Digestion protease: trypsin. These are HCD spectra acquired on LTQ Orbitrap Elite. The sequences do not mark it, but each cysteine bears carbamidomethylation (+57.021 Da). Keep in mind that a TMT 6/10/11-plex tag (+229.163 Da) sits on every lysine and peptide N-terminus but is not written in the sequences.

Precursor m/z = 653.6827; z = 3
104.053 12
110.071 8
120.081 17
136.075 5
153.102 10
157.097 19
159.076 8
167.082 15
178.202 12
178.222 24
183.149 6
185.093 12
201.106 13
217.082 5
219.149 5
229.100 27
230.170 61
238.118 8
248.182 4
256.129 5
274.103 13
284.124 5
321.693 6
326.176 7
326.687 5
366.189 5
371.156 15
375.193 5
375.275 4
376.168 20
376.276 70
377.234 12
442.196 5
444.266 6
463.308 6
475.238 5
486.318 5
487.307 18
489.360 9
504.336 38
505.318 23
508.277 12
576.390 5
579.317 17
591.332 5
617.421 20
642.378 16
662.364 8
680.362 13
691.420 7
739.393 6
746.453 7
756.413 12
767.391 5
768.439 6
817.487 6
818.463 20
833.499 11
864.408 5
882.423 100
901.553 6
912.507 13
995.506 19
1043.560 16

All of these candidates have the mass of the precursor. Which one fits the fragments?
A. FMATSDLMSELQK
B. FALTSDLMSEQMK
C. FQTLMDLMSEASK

Candidate A. Count the b and y ions that match: 12 for A, 2 for B and 3 for C.

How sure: 99%
Annotation: 882.423: b6; 376.276: y1; 230.170: whole tag; 504.336: y2; 617.421: y3; 995.506: b7; 487.307: y2-NH3; 579.317: b3; 120.081: immonium F; 680.362: b4; 508.277: b2; 104.053: immonium M; 377.234: b1; 833.499: y5; 662.364: b4-H2O; 746.453: y4; 217.082: internal SE; 767.391: b5; 864.408: b6-H2O